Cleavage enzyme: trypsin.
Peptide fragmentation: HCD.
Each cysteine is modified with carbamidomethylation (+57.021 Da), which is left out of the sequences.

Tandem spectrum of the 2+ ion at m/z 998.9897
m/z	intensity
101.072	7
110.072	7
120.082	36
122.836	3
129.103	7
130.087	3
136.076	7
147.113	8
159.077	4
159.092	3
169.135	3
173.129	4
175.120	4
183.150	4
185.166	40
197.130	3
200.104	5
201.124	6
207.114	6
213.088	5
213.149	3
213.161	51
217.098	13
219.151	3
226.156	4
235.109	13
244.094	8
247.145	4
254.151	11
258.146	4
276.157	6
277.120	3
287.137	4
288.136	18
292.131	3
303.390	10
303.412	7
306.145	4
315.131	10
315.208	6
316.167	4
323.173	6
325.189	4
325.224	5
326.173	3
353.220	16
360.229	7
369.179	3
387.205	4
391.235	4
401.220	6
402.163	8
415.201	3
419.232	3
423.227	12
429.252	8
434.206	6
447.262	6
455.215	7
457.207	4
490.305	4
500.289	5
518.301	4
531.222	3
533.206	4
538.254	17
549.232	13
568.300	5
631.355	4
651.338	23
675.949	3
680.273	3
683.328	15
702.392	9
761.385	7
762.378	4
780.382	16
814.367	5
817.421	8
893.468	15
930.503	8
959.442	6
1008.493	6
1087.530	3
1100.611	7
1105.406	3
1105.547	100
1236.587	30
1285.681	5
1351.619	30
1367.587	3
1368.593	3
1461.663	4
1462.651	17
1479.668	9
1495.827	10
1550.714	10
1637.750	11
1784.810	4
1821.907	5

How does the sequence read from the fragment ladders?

The neutral mass is 1995.965 Da for the 2+ precursor at m/z 998.9897.

Stepping through the y ions from the C-terminus, beginning from water plus a proton (19.018):
y1 147.113: +128.095 = K
y2 276.157: +129.044 = E
y3 423.227: +147.070 = F
y4 538.254: +115.027 = D
y5 651.338: +113.084 = L/I
y6 780.382: +129.044 = E
y7 893.468: +113.086 = L/I
y8 1008.493: +115.025 = D
y9 1105.547: +97.054 = P
y10 1236.587: +131.040 = M
y11 1351.619: +115.032 = D
y12 1479.668: +128.049 = Q
y13 1550.714: +71.046 = A
y14 1637.750: +87.036 = S
y15 1784.810: +147.060 = F
Taking the last y ion from MH+ leaves 212.16 = maybe L/I + V; order not shown

b ladder, starting at 1.007 for a proton, read from the N-terminus:
b2 213.161: +212.154 = maybe L/I + V; order not shown
b3 360.229: +147.068 = F
b4 447.262: +87.033 = S
b5 518.301: +71.039 = A
b7 761.385: +243.084 = maybe D + Q, or E + N, or G + W; order not shown

That gives [212.154 Da]FSAQDMPDLELDFEK; these steps do not settle the rest. Leu and Ile weigh the same, so both are written L.

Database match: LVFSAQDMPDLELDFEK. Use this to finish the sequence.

LV weighs 212.152, for the gap of 212.154.
The whole peptide comes to 1995.950 Da, against 1995.965 measured.

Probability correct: 0.99
Fragment matches: y1 at 147.113, y2 at 276.157, y3 at 423.227, y4 at 538.254, y5 at 651.338, y6 at 780.382, y7 at 893.468, y8 at 1008.493, y9 at 1105.547, y10 at 1236.587, y11 at 1351.619, y12 at 1479.668, y13 at 1550.714, y14 at 1637.750, y15 at 1784.810, b2 at 213.161, b3 at 360.229, b4 at 447.262, b5 at 518.301, b7 at 761.385, y1-18 at 129.103, y1-17 at 130.087, y2-18 at 258.146, y6-18 at 762.378, y9-18 at 1087.530, y12-18 at 1461.663, y12-17 at 1462.651, b4-18 at 429.252, b5-18 at 500.289, a2 at 185.166, a5 at 490.305, internal SA at 159.077, internal AQ at 200.104, internal FS-28 at 207.114, internal PD at 213.088, internal FS-18 at 217.098, internal VF-28 at 219.151, internal FS at 235.109, internal QD at 244.094, internal VF at 247.145, internal FE at 277.120, internal SAQ at 287.137, internal FSA-18 at 288.136, internal FSA at 306.145, internal AQD at 315.131, internal PDL at 326.173, internal SAQD at 402.163, internal FSAQ at 434.206, internal PDLE at 455.215, internal PDLEL at 568.300, internal PDLELD at 683.328, imm(Q) at 101.072, imm(F) at 120.082